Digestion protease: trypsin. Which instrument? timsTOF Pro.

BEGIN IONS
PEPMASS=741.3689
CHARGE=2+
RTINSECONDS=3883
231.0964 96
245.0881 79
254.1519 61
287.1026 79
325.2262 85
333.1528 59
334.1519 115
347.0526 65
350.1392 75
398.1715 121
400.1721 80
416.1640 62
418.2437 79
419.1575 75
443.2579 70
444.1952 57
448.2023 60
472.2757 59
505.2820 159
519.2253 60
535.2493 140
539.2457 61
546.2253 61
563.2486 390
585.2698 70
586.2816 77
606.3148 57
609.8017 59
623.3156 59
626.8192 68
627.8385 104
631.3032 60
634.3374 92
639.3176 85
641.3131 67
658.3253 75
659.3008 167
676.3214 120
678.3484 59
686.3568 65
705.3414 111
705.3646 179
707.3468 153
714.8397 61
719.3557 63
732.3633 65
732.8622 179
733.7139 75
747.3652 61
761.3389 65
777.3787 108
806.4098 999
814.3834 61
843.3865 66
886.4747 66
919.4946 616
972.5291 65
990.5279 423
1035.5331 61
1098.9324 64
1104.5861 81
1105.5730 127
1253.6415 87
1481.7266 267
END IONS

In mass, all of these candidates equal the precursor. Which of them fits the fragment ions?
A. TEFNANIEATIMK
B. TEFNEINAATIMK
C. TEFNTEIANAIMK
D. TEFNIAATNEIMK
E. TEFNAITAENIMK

The answer is E.

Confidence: firm, 99%
Fragment assignments: 806.4098 y7, 919.4946 y8, 990.5279 y9, 563.2486 b5, 1481.7266 precursor, 705.3646 y6, 732.8622 precursor-NH3++, 659.3008 b6-NH3, 505.2820 y4, 535.2493 a5, 676.3214 b6, 777.3787 b7, 231.0964 b2, 1104.5861 y10, 658.3253 b6-H2O, 732.3633 precursor-H2O++, 972.5291 y9-H2O, 546.2253 b5-NH3